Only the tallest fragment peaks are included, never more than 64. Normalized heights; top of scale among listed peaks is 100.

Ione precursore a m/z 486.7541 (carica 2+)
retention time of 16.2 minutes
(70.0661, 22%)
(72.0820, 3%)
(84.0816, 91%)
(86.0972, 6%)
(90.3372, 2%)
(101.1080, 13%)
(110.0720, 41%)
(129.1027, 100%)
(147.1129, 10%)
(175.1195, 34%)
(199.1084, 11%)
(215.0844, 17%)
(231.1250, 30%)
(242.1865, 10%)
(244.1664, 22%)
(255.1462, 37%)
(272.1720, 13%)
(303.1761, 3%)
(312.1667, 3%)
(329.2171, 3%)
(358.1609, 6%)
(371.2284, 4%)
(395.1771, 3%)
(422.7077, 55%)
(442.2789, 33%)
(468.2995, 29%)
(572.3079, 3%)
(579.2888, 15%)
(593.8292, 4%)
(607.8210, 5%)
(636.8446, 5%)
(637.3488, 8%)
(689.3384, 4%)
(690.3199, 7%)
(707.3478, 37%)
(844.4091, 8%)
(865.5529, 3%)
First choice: KHQEFAGR, probability 99%
Modifications: none; Chemical formula: C42H65N15O12; Precursor error: -0.1 ppm; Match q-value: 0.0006; Protein: Integrator complex subunit 13 (IntS13, Q8QZV7); Organism: Mus musculus
Marked peaks:
y1: 175.1195
y3: 303.1761
y5: 579.2888
y6: 707.3478
y7: 844.4091
y7++: 422.7077
y6-H2O: 689.3384
y6-NH3: 690.3199
a1: 101.1080
immonium K-NH3: 84.0816
immonium H: 110.0720

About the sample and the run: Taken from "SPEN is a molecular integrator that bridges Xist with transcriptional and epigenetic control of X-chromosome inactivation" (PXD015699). The sample analysed here came from Mus musculus. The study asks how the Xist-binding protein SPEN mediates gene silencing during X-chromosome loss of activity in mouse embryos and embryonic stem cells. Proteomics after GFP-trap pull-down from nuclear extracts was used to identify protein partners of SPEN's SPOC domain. Conditions of this sample: material: nuclear extract; extract: GFP-trap immunoprecipitate. Proteins were proteolysed with trypsin. The instrument was Q Exactive HF-X, and the fragmentation method was HCD.